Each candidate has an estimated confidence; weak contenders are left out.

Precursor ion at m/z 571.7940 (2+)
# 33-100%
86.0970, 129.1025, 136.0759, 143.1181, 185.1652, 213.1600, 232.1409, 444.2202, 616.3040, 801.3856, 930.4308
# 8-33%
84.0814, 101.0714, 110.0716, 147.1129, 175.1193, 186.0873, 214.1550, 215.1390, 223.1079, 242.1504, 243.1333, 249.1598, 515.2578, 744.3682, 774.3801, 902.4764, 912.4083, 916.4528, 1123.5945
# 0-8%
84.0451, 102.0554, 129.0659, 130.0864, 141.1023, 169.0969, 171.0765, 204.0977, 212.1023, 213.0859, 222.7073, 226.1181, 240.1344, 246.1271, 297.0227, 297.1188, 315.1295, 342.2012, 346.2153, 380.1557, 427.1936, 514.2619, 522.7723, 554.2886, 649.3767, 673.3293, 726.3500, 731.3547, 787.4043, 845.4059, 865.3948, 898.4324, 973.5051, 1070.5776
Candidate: VLEGQTAPDGR (very high)
Chemical formula: C47H79N15O18 | Calculated monoisotopic mass: 1141.5728 Da | Neutral mass: 1141.573 Da | Residues the ladder does not order: V1-L2, P8-D9
Peaks accounted for:
| m/z | ion |
|---|---|
| 84.0451 | immonium E-H2O |
| 86.0970 | immonium L/I |
| 101.0714 | immonium Q |
| 102.0554 | immonium E |
| 141.1023 | internal AP-CO |
| 169.0969 | internal AP |
| 175.1193 | y1 |
| 185.1652 | a2 |
| 186.0873 | internal GQ |
| 213.0859 | internal PD |
| 213.1600 | b2 |
| 215.1390 | internal LE-CO |
| 232.1409 | y2 |
| 243.1333 | internal LE |
| 297.1188 | internal EGQ-H2O |
| 315.1295 | internal EGQ |
| 342.2012 | b3 |
| 427.1936 | y4-NH3 |
| 444.2202 | y4 |
| 515.2578 | y5 |
| 616.3040 | y6 |
| 726.3500 | y7-H2O |
| 744.3682 | y7 |
| 801.3856 | y8 |
| 930.4308 | y9 |

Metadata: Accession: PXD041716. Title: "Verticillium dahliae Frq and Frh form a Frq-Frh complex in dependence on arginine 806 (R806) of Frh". This one is from Verticillium dahliae JR2. Recorded for this sample: strain: JR2; material: mycelium; medium: simulated xylem medium; time: 2 days; extract: GFP pull-down eluate. Protease for the digest: trypsin. What were the spectra measured on? Q Exactive HF. Fragments with a clear isotope pattern were recalculated as singly charged ions.